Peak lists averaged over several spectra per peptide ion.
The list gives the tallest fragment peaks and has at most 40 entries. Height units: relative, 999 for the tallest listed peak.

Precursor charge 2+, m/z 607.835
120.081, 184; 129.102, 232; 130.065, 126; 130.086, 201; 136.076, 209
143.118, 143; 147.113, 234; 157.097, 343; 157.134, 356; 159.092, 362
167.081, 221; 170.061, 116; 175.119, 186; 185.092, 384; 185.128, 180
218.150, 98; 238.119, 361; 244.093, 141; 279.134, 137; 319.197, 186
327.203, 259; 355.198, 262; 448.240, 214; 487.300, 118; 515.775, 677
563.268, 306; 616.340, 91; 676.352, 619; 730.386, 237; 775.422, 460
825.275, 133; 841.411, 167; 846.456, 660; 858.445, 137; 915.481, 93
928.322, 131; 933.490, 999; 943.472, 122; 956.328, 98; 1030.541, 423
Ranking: {"IAPSAVIDETAK": 0.99}
Mods: none
Calculated mass: 1213.6554 Da
Bonds covered: 10 of 11
Stretches of unproven order: I1-A2
Fragment matches: 147.113 [y1], 218.150 [y2], 319.197 [y3], 448.240 [y4], 563.268 [y5], 676.352 [y6], 775.422 [y7], 846.456 [y8], 933.490 [y9], 1030.541 [y10], 515.775 [y10^2+], 185.128 [b2], 129.102 [y1-H2O], 130.086 [y1-NH3], 915.481 [y9-H2O], 157.134 [a2], 157.097 [int. PS-CO], 167.081 [int. PS-H2O], 185.092 [int. PS], 355.198 [int. PSAV]

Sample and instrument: Sample source (organism): Escherichia coli. Precursor fragmentation: HCD.